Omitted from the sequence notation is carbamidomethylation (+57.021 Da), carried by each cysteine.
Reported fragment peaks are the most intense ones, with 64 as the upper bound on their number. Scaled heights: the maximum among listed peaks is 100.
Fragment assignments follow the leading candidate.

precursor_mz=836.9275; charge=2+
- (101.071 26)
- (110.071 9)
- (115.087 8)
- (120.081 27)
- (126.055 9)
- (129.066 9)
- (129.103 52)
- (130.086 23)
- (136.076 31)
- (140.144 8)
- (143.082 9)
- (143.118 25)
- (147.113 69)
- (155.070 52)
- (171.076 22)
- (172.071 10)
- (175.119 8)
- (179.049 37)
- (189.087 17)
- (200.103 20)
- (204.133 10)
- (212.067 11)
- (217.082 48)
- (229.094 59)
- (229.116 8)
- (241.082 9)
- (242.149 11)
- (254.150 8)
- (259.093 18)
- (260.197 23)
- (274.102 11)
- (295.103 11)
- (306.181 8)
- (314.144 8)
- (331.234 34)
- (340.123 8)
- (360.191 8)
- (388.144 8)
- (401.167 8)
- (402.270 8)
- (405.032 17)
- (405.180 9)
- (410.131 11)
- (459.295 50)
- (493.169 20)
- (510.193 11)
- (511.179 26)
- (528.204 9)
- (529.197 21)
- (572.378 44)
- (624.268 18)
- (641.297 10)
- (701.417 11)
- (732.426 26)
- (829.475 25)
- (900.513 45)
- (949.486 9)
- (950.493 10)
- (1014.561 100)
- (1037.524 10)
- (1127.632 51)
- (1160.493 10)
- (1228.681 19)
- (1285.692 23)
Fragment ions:
* 147.113 = y1
* 260.197 = y2
* 331.234 = y3
* 402.270 = y4
* 459.295 = y5
* 572.378 = y6
* 701.417 = y7
* 829.475 = y8
* 900.513 = y9
* 1014.561 = y10
* 1127.632 = y11
* 1228.681 = y12
* 1285.692 = y13
* 217.082 = b2
* 274.102 = b3
* 388.144 = b4
* 129.103 = y1-H2O
* 130.086 = y1-NH3
* 528.204 = b6-H2O
* 529.197 = b6-NH3
* 641.297 = b7-H2O
* 189.087 = a2
* 115.087 = AA-CO internal
* 129.066 = GA internal
* 143.082 = AA internal
* 172.071 = GN internal
* 200.103 = AQ internal
* 229.094 = GNG internal
* 242.149 = LGA internal
* 314.144 = NAQ internal
* 101.071 = imm Q
Best match: TDGNGTINAQELGAALK (confident, 99%)
Modifications: none
Error: -1.4 ppm
Explained intensity: 63%
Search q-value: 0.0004
From protein: Calmodulin-like protein 5 (CALML5, Q9NZT1)
Position in protein: 22-38
Organism: Homo sapiens
Termini: one end was not made by the enzyme
Order not fixed by the main ion series: T1-D2

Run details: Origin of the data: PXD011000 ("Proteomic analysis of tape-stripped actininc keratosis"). The sample analysed here came from Homo sapiens. The sample: material: skin stratum corneum (tape strip); clinical group: actinic keratosis lesion. The sample was digested using trypsin. Acquisition: HCD on Q Exactive.